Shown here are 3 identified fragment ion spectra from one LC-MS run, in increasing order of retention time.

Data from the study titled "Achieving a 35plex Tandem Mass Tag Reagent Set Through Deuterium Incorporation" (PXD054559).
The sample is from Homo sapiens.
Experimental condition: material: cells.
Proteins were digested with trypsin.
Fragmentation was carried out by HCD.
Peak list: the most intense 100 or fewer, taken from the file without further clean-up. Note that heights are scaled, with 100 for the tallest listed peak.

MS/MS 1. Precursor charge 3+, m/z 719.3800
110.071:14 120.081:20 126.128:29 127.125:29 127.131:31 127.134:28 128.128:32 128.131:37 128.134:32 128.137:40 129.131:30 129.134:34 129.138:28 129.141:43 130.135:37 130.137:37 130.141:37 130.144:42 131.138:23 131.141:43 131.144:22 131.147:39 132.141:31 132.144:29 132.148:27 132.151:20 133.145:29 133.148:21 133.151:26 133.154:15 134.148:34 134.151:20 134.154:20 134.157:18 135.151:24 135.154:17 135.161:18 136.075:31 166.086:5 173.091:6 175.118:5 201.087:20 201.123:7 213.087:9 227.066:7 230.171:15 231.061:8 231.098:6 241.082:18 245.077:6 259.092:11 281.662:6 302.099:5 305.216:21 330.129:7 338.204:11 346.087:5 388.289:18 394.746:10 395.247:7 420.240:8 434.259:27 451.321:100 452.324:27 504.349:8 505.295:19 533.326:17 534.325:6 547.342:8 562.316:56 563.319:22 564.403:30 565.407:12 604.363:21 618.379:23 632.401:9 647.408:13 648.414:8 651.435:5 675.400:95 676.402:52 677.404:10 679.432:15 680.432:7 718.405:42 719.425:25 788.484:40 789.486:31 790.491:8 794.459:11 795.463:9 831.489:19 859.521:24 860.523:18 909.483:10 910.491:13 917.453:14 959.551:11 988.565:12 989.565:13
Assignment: (tmtpro)-EQLLAEEEDDDLK(tmtpro) isolated at M+1 (very strong, 99%)
Modifications: a TMTpro tag on the N-terminus and a TMTpro tag on K13
Formula: C80[13C]14H153N17[15N]4O35
Order taken from the database: none
Annotation: [(451.321, "y1"), (675.400, "b3"), (562.316, "b2"), (676.402, "b3 M+1"), (131.141, "reporter"), (129.141, "reporter"), (130.144, "reporter"), (128.137, "reporter"), (788.484, "b4"), (131.147, "reporter"), (130.141, "reporter"), (128.131, "reporter"), (130.137, "reporter"), (130.135, "reporter"), (129.134, "reporter"), (134.148, "reporter"), (128.134, "reporter"), (128.128, "reporter"), (127.131, "reporter"), (132.141, "reporter"), (789.486, "b4 M+1"), (129.131, "reporter"), (564.403, "y2"), (127.125, "reporter"), (133.145, "reporter"), (126.128, "reporter"), (132.144, "reporter"), (129.138, "reporter"), (127.134, "reporter"), (132.148, "reporter"), (434.259, "b1"), (452.324, "y1 M+1"), (133.151, "reporter"), (135.151, "reporter"), (859.521, "b5"), (131.138, "reporter"), (131.144, "reporter"), (563.319, "b2 M+1"), (305.216, "cleaved tag"), (133.148, "reporter"), (134.151, "reporter"), (201.087, "internal AE"), (132.151, "reporter"), (134.154, "reporter"), (241.082, "internal EE-H2O"), (134.157, "reporter"), (860.523, "b5 M+1"), (135.161, "reporter"), (135.154, "reporter"), (133.154, "reporter"), (679.432, "y3"), (910.491, "y5 M+1"), (989.565, "b6 M+1"), (647.408, "a3"), (565.407, "y2 M+1"), (988.565, "b6"), (259.092, "internal EE"), (794.459, "y4"), (677.404, "b3 M+2"), (909.483, "y5"), (795.463, "y4 M+1"), (231.061, "internal DD"), (790.491, "b4 M+2"), (648.414, "a3 M+1"), (330.129, "internal AEE"), (227.066, "internal ED-H2O"), (680.432, "y3 M+1"), (173.091, "internal AE-CO"), (231.098, "internal EE-CO"), (245.077, "internal ED"), (346.087, "internal DDD")]

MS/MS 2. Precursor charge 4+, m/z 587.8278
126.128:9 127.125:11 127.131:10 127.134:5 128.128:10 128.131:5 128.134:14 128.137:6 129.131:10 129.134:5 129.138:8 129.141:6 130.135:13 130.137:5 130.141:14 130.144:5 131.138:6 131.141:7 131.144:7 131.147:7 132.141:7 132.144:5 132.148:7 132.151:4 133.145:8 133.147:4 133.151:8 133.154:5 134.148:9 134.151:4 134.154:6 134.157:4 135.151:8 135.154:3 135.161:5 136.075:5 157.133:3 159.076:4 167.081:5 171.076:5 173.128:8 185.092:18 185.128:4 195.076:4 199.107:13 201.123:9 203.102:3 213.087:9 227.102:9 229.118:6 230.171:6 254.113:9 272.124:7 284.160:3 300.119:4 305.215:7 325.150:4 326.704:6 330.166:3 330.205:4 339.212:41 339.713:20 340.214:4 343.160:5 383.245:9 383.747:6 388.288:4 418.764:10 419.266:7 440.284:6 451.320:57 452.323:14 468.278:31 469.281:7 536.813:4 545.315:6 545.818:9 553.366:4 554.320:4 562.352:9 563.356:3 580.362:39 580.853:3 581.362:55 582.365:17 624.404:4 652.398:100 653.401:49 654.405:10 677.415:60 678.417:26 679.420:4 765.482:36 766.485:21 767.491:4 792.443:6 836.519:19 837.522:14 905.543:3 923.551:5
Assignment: (tmtpro)-YIAIASTTVETTDPEK(tmtpro) isolated at M+1 (very strong, 99%)
Modifications: a TMTpro tag on the N-terminus and a TMTpro tag on K16
Formula: C92[13C]14H173N19[15N]4O35
Order taken from the database: T7-T12
Annotation: [(652.398, "b3"), (677.415, "y3"), (451.320, "y1"), (581.362, "b2"), (653.401, "b3 M+1"), (339.212, "y3²⁺"), (580.362, "y2"), (765.482, "b4"), (468.278, "b1"), (678.417, "y3 M+1"), (766.485, "b4 M+1"), (339.713, "y3²⁺ M+1"), (836.519, "b5"), (185.092, "internal DP-CO"), (582.365, "b2 M+1"), (837.522, "b5 M+1"), (128.134, "reporter"), (130.141, "reporter"), (452.323, "y1 M+1"), (130.135, "reporter"), (199.107, "internal PE-CO"), (127.125, "reporter"), (129.131, "reporter"), (654.405, "b3 M+2"), (127.131, "reporter"), (128.128, "reporter"), (126.128, "reporter"), (562.352, "y2-H2O"), (134.148, "reporter"), (201.123, "internal TV"), (227.102, "internal PE"), (213.087, "internal DP"), (135.151, "reporter"), (133.151, "reporter"), (129.138, "reporter"), (133.145, "reporter"), (173.128, "internal TV-CO"), (132.141, "reporter"), (469.281, "b1 M+1"), (132.148, "reporter"), (131.144, "reporter"), (131.147, "reporter"), (305.215, "cleaved tag"), (131.141, "reporter"), (134.154, "reporter"), (129.141, "reporter"), (131.138, "reporter"), (792.443, "y4"), (440.284, "a1"), (128.137, "reporter"), (229.118, "internal VE"), (128.131, "reporter"), (130.144, "reporter"), (133.154, "reporter"), (135.161, "reporter"), (129.134, "reporter"), (132.144, "reporter"), (127.134, "reporter"), (130.137, "reporter"), (923.551, "b6"), (136.075, "Imm-Y"), (134.151, "reporter"), (679.420, "y3 M+2"), (159.076, "internal AS"), (340.214, "y3²⁺ M+2"), (767.491, "b4 M+2"), (553.366, "a2"), (133.147, "reporter"), (132.151, "reporter"), (330.205, "y3-H2O²⁺"), (134.157, "reporter"), (185.128, "internal IA"), (624.404, "a3"), (157.133, "internal IA-CO"), (905.543, "b6-H2O"), (203.102, "internal TT"), (563.356, "y2-H2O M+1"), (135.154, "reporter"), (330.166, "internal TVE")]

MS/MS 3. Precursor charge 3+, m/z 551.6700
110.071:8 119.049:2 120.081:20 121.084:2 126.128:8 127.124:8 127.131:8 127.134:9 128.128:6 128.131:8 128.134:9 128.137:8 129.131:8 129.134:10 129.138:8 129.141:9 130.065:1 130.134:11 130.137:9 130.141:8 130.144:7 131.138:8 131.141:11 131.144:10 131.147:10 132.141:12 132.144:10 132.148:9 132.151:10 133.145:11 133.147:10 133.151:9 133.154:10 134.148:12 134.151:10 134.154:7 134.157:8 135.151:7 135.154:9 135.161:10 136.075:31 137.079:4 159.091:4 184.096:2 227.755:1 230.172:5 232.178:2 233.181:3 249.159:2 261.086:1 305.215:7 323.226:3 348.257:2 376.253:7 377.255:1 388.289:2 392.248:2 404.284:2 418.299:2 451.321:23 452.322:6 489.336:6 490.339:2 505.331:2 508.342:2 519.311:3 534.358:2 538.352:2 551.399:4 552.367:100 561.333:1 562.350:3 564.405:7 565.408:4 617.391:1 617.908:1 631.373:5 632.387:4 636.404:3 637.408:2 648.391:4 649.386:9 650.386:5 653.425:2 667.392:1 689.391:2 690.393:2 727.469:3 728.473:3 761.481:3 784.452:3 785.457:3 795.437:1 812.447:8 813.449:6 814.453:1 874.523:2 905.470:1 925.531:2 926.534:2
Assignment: (tmtpro)-SLGSYLYLK(tmtpro) isolated at M+1 (very strong, 99%)
Modifications: a TMTpro tag on the N-terminus and a TMTpro tag on K9
Formula: C66[13C]14H128N12[15N]4O20
Order taken from the database: none
Annotation: [(136.075, "Imm-Y"), (451.321, "y1"), (134.148, "reporter"), (132.141, "reporter"), (133.145, "reporter"), (131.141, "reporter"), (130.134, "reporter"), (132.151, "reporter"), (132.144, "reporter"), (134.151, "reporter"), (133.154, "reporter"), (135.161, "reporter"), (131.144, "reporter"), (131.147, "reporter"), (133.147, "reporter"), (129.134, "reporter"), (127.134, "reporter"), (129.141, "reporter"), (135.154, "reporter"), (128.134, "reporter"), (130.137, "reporter"), (649.386, "b4"), (132.148, "reporter"), (133.151, "reporter"), (134.157, "reporter"), (130.141, "reporter"), (128.137, "reporter"), (129.138, "reporter"), (128.131, "reporter"), (127.131, "reporter"), (126.128, "reporter"), (127.124, "reporter"), (129.131, "reporter"), (812.447, "b5"), (131.138, "reporter"), (130.144, "reporter"), (564.405, "y2"), (134.154, "reporter"), (305.215, "cleaved tag"), (135.151, "reporter"), (813.449, "b5 M+1"), (128.128, "reporter"), (452.322, "y1 M+1"), (631.373, "b4-H2O"), (650.386, "b4 M+1"), (137.079, "Imm-Y M+1"), (565.408, "y2 M+1"), (562.350, "b3"), (727.469, "y3"), (728.473, "y3 M+1"), (784.452, "a5"), (785.457, "a5 M+1"), (926.534, "b6 M+1"), (925.531, "b6"), (392.248, "b1"), (534.358, "a3"), (505.331, "b2"), (814.453, "b5 M+2")]